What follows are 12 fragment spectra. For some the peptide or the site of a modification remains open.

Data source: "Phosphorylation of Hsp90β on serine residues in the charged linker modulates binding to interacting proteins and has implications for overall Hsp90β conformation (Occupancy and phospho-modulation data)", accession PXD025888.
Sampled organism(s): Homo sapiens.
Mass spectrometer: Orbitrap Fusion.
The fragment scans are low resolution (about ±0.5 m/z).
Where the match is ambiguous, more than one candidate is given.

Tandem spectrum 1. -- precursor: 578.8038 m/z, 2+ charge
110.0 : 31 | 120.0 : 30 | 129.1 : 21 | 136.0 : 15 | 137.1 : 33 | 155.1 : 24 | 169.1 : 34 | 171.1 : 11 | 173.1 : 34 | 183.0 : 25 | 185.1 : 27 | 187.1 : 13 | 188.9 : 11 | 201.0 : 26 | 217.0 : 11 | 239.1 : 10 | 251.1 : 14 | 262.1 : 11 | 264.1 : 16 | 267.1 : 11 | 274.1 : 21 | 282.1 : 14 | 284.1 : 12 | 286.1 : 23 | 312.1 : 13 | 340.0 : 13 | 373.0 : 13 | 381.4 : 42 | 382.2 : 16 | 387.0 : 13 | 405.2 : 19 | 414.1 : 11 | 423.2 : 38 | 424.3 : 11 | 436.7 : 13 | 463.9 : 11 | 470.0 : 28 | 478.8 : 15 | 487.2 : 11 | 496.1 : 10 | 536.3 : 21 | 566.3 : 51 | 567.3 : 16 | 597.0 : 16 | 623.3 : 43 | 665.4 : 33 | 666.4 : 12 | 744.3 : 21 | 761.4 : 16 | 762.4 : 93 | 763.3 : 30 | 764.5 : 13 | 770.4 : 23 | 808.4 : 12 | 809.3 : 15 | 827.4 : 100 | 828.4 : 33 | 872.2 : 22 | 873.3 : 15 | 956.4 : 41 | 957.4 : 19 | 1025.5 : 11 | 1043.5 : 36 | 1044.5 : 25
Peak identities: {"827.4": "y7+", "623.3": "y5+", "956.4": "y8+", "423.2": "y3+", "1043.5": "y9+", "173.1": "a2+", "828.4": "y7+ isotope", "110.0": "Imm-H", "120.0": "Imm-F", "185.1": "y1+", "201.0": "b2+", "183.0": "b2-H2O+", "1044.5": "y9+ isotope", "286.1": "y2+", "770.4": "y6+", "536.3": "y4+", "957.4": "y8+ isotope", "405.2": "y3-H2O+ or y7-H2O++", "478.8": "y8++", "312.1": "b3-H2O+", "424.3": "y3+ isotope", "1025.5": "y9-H2O+"}
First choice: LSEGFSIHTR[Label:13C(6)15N(4)]
Confidence: confident
Order not fixed by the main ion series: none

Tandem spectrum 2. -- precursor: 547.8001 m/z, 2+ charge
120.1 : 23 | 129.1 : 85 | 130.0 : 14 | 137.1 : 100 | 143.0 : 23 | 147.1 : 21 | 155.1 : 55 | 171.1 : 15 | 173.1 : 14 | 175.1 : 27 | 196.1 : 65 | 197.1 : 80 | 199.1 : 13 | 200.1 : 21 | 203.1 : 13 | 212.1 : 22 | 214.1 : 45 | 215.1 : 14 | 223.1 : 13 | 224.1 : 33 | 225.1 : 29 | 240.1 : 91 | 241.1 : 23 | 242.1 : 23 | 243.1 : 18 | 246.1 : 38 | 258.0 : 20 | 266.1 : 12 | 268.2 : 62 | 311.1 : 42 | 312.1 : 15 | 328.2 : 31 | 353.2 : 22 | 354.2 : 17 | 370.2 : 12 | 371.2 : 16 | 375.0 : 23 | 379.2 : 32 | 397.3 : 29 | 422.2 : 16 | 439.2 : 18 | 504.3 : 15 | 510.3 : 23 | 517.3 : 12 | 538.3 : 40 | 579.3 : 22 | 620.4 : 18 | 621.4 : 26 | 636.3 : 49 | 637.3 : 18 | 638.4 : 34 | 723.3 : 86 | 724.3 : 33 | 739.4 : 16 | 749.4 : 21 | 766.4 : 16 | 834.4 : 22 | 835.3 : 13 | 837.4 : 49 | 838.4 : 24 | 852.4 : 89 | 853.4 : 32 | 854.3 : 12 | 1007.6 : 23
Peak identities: {"137.1": "y1-H2O+", "240.1": "b2-H2O+", "268.2": "y2+", "155.1": "y1+", "837.4": "y7+", "311.1": "b3-H2O+", "638.4": "y5+", "397.3": "y3+", "621.4": "y5-NH3+", "838.4": "y7+ isotope", "510.3": "y4+", "749.4": "y6-NH3+", "258.0": "b2+", "620.4": "y5-H2O+", "439.2": "b4-H2O+", "766.4": "y6+"}
First choice: EQAQQIELK[Label:13C(6)15N(2)]
Confidence: confident
Order not fixed by the main ion series: E1-Q2

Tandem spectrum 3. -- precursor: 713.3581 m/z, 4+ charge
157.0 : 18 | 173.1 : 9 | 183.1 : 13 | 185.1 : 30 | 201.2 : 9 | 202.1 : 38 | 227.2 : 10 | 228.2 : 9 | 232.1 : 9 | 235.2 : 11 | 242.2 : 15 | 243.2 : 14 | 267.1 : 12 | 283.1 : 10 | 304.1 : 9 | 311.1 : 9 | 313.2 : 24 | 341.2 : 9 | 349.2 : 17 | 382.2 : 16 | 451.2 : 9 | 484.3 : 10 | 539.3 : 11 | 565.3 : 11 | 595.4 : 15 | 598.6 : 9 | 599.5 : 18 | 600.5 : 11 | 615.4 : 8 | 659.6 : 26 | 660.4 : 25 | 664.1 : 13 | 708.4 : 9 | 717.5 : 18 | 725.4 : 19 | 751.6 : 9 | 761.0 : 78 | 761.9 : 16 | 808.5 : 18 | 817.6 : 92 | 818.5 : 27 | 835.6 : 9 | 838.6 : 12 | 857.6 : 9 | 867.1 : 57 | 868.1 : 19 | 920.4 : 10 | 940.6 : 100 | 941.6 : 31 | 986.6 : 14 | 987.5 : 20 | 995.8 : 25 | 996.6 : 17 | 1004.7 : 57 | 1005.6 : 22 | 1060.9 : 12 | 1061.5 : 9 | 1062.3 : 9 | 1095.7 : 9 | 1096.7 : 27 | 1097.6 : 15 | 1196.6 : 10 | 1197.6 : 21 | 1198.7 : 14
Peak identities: {"940.6": "y15++", "817.6": "y13++", "761.0": "y12++", "867.1": "y14++", "1004.7": "y16++", "202.1": "b2+", "185.1": "y1+", "1096.7": "y18++", "818.5": "y6+", "313.2": "y2+", "717.5": "y11++", "349.2": "b3+", "595.4": "y9++", "539.3": "y4+"}
First choice: SNFFYAIQFVLSDEFSHLR[Label:13C(6)15N(4)]PEQR[Label:13C(6)15N(4)]
Confidence: confident
Order not fixed by the main ion series: S1-N2, F4-Y5, A6-I7, D13-E14, F15-H17, L18-R19, P20-E21

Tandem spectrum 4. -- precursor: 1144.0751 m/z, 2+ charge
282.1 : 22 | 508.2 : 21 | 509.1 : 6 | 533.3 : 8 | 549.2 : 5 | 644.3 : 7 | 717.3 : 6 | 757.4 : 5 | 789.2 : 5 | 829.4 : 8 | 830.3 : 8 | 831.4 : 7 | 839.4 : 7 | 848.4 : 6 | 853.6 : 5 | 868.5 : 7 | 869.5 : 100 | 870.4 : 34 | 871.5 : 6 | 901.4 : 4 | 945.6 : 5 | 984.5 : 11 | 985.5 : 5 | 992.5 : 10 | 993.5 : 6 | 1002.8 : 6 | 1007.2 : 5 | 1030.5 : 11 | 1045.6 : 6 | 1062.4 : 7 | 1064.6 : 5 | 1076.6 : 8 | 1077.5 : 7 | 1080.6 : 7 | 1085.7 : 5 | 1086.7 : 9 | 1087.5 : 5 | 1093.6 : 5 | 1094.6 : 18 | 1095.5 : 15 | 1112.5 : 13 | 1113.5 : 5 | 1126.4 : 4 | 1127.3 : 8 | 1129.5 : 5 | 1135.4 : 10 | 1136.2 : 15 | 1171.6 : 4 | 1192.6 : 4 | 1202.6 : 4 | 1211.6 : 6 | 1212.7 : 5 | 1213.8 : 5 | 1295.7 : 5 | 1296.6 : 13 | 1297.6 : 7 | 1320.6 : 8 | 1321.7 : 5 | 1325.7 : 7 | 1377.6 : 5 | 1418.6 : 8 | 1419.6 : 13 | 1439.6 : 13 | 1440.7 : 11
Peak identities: {"869.5": "y7+", "870.4": "y7+ isotope", "282.1": "y2+", "508.2": "y4+", "1094.6": "y20++", "1439.6": "y12+", "1112.5": "y9+", "984.5": "y8+", "1440.7": "y12+ isotope", "1076.6": "b11+", "1418.6": "b14+", "533.3": "a6+", "644.3": "y5+", "1325.7": "y11+", "1077.5": "b11+ isotope", "848.4": "b9+", "717.3": "b8-H2O+", "509.1": "y4+ isotope", "1211.6": "y10+", "1113.5": "y9+ isotope", "985.5": "y8+ isotope", "1212.7": "y10+ isotope"}
First choice: VPSGGYSSINNVQDPQK[Label:13C(6)15N(2)]PEPR[Label:13C(6)15N(4)]
Confidence: confident
Order not fixed by the main ion series: P2-I9, P15-Q16, P18-E19, P20-R21

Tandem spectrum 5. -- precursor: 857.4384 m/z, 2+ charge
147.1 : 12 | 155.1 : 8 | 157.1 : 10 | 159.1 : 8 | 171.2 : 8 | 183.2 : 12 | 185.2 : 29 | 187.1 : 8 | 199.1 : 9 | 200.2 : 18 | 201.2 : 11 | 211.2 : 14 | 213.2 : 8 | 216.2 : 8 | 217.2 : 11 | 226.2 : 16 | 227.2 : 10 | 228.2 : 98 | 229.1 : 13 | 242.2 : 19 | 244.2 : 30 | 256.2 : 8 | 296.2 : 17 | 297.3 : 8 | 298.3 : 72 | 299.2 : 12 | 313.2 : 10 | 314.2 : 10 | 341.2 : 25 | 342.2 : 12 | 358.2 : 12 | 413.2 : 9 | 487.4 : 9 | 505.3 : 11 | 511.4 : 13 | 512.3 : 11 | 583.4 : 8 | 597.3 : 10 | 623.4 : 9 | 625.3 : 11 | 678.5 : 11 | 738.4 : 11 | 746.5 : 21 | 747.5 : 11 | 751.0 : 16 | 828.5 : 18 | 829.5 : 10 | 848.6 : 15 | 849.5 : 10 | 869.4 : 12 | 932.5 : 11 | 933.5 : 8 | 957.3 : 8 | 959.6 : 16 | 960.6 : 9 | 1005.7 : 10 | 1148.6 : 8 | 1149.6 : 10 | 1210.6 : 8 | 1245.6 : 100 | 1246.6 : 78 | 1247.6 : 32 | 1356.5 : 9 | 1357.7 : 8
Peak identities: {"1245.6": "y11+", "228.2": "b2+", "1246.6": "y11+ isotope", "298.3": "y2+", "185.2": "y1+", "341.2": "b3+", "746.5": "y6+", "200.2": "a2+", "848.6": "parent-H2O++", "211.2": "b2-NH3+", "625.3": "a6+", "932.5": "y8+", "747.5": "y6+ isotope", "512.3": "y4+", "313.2": "a3+", "413.2": "y3+", "623.4": "y11++", "1148.6": "y10+", "583.4": "y5+", "933.5": "y8+ isotope"}
First choice: LNIQPSEADYAVDIR[Label:13C(6)15N(4)]
Confidence: confident
Order not fixed by the main ion series: L1-N2, S6-E7, A8-D9

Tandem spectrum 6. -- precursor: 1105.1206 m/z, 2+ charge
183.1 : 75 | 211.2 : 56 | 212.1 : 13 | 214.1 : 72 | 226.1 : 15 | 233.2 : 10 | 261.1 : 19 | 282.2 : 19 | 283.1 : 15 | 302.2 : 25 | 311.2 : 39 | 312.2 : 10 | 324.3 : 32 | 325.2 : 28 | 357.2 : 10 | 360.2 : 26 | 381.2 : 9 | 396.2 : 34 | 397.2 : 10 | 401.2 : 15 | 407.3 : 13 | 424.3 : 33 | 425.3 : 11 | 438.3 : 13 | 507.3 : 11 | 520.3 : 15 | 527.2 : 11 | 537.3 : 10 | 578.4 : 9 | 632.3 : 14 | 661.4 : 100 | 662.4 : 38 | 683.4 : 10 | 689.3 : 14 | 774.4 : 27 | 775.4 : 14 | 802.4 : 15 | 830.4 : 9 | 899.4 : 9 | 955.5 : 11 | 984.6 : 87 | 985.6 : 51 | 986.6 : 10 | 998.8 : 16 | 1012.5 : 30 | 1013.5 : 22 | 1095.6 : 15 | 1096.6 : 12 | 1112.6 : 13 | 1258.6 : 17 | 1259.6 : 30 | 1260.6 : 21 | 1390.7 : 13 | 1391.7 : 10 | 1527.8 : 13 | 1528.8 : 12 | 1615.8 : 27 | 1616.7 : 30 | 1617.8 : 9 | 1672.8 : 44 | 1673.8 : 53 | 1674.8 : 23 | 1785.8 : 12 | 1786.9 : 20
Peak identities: {"661.4": "y5+", "984.6": "y8+", "214.1": "b2+", "1673.8": "y14+ isotope", "985.6": "y8+ isotope", "1672.8": "y14+", "311.2": "b3+", "662.4": "y5+ isotope", "396.2": "a4+", "424.3": "b4+", "1259.6": "y10+", "1616.7": "y13+ isotope", "774.4": "y6+", "1615.8": "y13+", "302.2": "y2+", "1260.6": "y10+ isotope", "998.8": "y17++", "1095.6": "y9-NH3+", "802.4": "b8-NH3+", "401.2": "y3+", "520.3": "b5-NH3+", "775.4": "y6+ isotope", "1390.7": "y11+", "407.3": "b4-NH3+", "1112.6": "y9+", "1785.8": "y15+", "1096.6": "y9-NH3+ isotope", "425.3": "b4+ isotope", "1391.7": "y11+ isotope", "537.3": "b5+"}
First choice: VNPILGPQMFQPILPYVFK[Label:13C(6)15N(2)]
Confidence: confident
Order not fixed by the main ion series: V1-N2, P7-Q8, P12-I13, P15-Y16, F18-K19

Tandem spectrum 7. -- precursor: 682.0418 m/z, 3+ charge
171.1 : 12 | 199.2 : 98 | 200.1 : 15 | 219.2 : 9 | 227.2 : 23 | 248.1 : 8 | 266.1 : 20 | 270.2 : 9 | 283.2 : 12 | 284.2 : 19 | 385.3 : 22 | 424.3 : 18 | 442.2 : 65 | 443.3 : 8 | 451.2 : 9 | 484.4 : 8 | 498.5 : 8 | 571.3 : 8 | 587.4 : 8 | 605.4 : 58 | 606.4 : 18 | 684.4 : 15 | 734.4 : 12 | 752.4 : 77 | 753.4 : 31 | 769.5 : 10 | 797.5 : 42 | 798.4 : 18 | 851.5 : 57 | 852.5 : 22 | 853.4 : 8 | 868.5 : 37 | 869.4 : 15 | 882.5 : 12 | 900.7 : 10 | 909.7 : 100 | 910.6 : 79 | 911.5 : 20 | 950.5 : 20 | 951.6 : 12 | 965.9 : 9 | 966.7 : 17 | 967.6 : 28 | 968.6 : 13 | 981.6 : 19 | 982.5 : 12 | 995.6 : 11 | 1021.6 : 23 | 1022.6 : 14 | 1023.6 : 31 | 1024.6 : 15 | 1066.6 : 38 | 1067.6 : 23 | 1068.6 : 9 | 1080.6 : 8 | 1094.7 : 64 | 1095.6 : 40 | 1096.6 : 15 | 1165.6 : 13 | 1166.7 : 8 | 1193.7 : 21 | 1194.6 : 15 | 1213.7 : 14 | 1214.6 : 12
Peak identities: {"909.7": "y16++", "199.2": "a2+", "752.4": "y6+", "442.2": "y4+", "1094.7": "b10+", "605.4": "y5+", "851.5": "y7+", "797.5": "b7+", "1095.6": "b10+ isotope", "753.4": "y6+ isotope", "1023.6": "b9+", "1021.6": "y9+", "227.2": "b2+", "852.5": "y7+ isotope", "385.3": "y3+", "1193.7": "b11+", "950.5": "y8+", "284.2": "y2+", "798.4": "b7+ isotope", "424.3": "y4-H2O+", "606.4": "y5+ isotope", "1024.6": "b9+ isotope", "1194.6": "b11+ isotope", "1022.6": "y9+ isotope", "882.5": "a8+", "951.6": "y8+ isotope", "734.4": "y6-H2O+", "769.5": "a7+", "900.7": "y16-H2O++", "965.9": "y17++", "498.5": "b5-H2O+", "443.3": "y4+ isotope"}
First choice: IISSDR[Label:13C(6)15N(4)]DLLAVVFYGTEK[Label:13C(6)15N(2)]
Confidence: confident
Order not fixed by the main ion series: S3-D7, E17-K18

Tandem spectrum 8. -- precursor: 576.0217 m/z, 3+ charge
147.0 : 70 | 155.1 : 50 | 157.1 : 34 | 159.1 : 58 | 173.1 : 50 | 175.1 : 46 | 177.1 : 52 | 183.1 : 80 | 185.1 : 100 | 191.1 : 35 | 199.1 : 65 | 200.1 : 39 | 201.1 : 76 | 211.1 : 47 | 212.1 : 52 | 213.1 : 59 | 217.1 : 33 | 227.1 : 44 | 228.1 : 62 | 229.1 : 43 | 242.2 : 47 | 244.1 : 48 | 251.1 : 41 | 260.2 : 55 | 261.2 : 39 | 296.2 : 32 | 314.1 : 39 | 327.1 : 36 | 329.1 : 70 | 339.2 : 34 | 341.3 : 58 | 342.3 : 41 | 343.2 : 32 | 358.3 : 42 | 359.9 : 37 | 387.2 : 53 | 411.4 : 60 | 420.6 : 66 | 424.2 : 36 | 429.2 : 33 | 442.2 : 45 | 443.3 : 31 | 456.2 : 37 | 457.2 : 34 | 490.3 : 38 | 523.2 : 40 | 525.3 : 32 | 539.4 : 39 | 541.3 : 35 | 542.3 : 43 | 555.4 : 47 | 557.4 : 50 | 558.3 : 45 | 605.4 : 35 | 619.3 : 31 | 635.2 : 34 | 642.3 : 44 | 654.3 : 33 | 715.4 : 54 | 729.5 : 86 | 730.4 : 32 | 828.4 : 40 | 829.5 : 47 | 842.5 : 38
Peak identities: none made
First choice: not identified

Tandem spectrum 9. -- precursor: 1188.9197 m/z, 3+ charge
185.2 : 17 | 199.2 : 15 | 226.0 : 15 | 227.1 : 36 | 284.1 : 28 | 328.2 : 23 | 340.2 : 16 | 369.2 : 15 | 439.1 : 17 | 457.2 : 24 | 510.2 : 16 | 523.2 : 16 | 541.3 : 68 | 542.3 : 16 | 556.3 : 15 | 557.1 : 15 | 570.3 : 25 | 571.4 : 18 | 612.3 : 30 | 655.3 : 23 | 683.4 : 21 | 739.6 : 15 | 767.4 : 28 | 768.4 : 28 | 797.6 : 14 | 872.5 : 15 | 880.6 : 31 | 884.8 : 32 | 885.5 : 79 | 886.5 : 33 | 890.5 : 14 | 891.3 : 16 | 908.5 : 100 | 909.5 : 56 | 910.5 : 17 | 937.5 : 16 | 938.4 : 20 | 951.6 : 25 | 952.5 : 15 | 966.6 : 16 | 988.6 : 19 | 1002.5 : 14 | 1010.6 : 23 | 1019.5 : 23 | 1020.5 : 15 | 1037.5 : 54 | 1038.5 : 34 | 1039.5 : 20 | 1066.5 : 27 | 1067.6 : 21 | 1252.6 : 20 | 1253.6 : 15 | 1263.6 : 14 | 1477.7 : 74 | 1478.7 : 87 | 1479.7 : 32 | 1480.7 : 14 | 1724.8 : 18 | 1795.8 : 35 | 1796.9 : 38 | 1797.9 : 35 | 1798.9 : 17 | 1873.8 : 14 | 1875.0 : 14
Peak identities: none made
First choice: no confident match

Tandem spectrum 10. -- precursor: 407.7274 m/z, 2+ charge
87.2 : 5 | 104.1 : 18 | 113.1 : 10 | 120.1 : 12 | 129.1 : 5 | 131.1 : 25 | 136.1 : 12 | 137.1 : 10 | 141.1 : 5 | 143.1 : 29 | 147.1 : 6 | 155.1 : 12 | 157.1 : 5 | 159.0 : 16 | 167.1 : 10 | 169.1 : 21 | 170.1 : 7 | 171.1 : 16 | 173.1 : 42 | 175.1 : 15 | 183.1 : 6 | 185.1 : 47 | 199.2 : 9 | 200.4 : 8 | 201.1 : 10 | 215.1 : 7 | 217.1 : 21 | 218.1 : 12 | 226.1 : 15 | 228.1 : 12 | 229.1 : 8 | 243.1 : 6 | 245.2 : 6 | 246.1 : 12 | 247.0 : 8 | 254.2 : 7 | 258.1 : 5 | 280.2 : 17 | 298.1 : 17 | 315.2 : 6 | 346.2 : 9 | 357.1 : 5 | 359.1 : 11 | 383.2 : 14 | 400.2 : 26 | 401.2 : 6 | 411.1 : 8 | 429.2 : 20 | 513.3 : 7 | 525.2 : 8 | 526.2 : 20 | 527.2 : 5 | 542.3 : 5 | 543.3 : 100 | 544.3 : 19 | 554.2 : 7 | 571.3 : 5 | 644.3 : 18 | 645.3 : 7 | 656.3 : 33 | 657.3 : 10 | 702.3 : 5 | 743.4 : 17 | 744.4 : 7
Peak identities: {"543.3": "y4+", "185.1": "y1+", "656.3": "y5+", "131.1": "a2+", "429.2": "y3+", "526.2": "y4-NH3+", "544.3": "y4+ isotope", "104.1": "Imm-M", "743.4": "y6+", "298.1": "y2+", "280.2": "y2-H2O+", "159.0": "b2+", "657.3": "y5+ isotope", "167.1": "y1-H2O+", "525.2": "y4-H2O+", "411.1": "y3-H2O+", "744.4": "y6+ isotope", "254.2": "b3-H2O+", "141.1": "b2-H2O+", "527.2": "y4-NH3+ isotope"}
First choice: ASINMLR[Label:13C(6)15N(4)]
Confidence: confident
Order not fixed by the main ion series: none

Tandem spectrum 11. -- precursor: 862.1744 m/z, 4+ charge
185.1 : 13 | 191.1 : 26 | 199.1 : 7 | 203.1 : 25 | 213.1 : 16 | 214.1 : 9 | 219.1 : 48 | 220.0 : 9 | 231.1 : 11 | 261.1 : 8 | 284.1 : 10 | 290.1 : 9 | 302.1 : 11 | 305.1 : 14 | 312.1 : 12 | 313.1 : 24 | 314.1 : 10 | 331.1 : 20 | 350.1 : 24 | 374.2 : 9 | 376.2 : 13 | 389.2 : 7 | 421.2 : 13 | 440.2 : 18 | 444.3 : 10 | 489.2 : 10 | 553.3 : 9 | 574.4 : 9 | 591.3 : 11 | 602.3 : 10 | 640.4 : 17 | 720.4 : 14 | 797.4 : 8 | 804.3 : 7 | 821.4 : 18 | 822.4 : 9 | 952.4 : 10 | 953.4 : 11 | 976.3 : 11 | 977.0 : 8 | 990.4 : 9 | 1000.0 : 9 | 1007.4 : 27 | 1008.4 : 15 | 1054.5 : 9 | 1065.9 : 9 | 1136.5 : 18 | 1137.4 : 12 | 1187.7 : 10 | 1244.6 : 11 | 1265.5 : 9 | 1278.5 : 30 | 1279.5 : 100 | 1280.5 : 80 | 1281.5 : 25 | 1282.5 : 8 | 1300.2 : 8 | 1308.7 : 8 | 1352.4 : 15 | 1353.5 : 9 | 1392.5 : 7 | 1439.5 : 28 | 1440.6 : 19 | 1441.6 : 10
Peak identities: {"219.1": "b2+", "1439.5": "y13+", "1007.4": "y9+", "191.1": "a2+", "350.1": "b3+", "1440.6": "y13+ isotope", "1136.5": "y10+", "821.4": "y7+", "1008.4": "y9+ isotope", "1352.4": "y12+", "720.4": "y6+ or y13++", "421.2": "a4+", "1137.4": "y10+ isotope", "1244.6": "y23++", "591.3": "y5+", "1187.7": "y22++", "1054.5": "b10-H2O+", "1000.0": "y28+++", "1353.5": "y12+ isotope", "822.4": "y7+ isotope", "1265.5": "y11+", "1065.9": "y20++", "990.4": "y9-NH3+", "804.3": "y7-NH3+", "389.2": "y3-NH3+"}
First choice: FAMVAPDVQIEDGK[Label:13C(6)15N(2)]GTILISSEEGETEANNHK[Label:13C(6)15N(2)]
Confidence: confident
Order not fixed by the main ion series: F1-A2, A5-Q9, E11-D12, G13-I19, G24-E25, T26-E27, A28-K32

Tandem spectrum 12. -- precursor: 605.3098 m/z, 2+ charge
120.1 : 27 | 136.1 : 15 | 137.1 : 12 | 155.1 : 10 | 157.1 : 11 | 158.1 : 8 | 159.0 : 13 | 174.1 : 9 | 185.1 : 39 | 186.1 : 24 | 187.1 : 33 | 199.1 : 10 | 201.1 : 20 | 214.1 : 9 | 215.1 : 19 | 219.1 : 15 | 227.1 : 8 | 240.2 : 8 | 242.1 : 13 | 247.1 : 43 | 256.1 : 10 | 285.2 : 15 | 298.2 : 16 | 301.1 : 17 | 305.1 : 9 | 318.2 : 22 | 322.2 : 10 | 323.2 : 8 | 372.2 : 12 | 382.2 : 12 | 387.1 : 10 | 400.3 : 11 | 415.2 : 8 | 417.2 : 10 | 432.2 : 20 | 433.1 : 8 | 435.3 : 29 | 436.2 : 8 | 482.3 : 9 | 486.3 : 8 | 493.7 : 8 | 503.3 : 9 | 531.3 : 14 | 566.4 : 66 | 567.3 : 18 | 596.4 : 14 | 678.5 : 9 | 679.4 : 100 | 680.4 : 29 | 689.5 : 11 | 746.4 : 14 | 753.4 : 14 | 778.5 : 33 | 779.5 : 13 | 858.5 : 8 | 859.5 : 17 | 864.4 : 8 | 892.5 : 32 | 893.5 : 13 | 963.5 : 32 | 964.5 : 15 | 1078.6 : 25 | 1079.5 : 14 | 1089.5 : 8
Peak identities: {"679.4": "y5+", "566.4": "y4+", "247.1": "b2+", "185.1": "y1+", "778.5": "y6+", "892.5": "y7+", "963.5": "y8+", "435.3": "y3+", "680.4": "y5+ isotope", "1078.6": "y9+", "318.2": "b3+", "432.2": "b4+", "567.3": "y4+ isotope", "298.2": "y2+", "964.5": "y8+ isotope", "219.1": "a2+", "531.3": "b5+", "1079.5": "y9+ isotope", "596.4": "parent-H2O++", "893.5": "y7+ isotope", "779.5": "y6+ isotope", "417.2": "y3-H2O+", "482.3": "y8++", "415.2": "b4-NH3+", "436.2": "y3+ isotope"}
First choice: MDANVLMHLR[Label:13C(6)15N(4)]
Confidence: confident
Order not fixed by the main ion series: none